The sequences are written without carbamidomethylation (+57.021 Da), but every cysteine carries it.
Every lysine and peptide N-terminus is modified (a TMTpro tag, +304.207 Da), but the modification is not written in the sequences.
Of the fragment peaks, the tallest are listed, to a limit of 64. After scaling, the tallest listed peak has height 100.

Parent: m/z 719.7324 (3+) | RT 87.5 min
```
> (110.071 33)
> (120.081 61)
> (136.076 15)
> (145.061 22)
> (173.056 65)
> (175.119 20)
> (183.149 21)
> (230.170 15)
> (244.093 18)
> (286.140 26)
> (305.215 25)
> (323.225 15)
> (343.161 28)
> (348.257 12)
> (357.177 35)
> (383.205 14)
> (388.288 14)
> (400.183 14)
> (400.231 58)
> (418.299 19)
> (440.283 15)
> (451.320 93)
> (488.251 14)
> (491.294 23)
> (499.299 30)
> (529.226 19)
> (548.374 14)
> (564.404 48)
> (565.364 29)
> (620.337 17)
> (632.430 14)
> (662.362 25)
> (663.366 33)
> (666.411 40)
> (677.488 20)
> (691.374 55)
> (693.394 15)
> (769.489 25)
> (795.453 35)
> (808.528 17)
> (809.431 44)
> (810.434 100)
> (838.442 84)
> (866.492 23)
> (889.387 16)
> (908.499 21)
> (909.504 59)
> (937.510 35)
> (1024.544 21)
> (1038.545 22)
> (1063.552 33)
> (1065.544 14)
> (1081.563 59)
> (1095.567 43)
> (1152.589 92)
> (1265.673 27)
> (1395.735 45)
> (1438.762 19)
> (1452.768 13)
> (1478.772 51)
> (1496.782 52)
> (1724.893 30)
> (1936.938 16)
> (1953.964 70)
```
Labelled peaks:
imm F	120.08
intact tag	305.22
y1	451.32
b1	491.29
y2	565.36
b2	620.34
y3	666.41
b3	691.37
y4	795.45
b4	838.44
y5	866.49
b5	937.51
b6	1024.54
b7-18	1063.55
b7	1081.56
Candidates, best first:
#1 WEAFVSGPLAETNK (confidence 99%)
Chemical formula: C87[13C]14H155N19[15N]4O28
Calculated mass: 2156.1763 Da
Precursor mass error: -0.4 ppm
Explained intensity: 30%
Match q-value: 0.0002
Source protein: Protein phosphatase 6, regulatory subunit 1 (Ppp6r1, A0ABK0LTU6)
Location: 529-542
Species: Rattus norvegicus
Neutral mass: 2156.175 Da
Order not fixed by the main ion series: P8-L9

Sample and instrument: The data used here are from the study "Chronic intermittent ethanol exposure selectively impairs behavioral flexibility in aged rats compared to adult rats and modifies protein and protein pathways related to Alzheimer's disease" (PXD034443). The sample comes from Rattus norvegicus. Sample details: material: hippocampus; time: aged (70 weeks old at start); tmt mix: ethanol gavage and water gavage rats; fraction: 11. Digested with trypsin. The instrument was Q Exactive HF.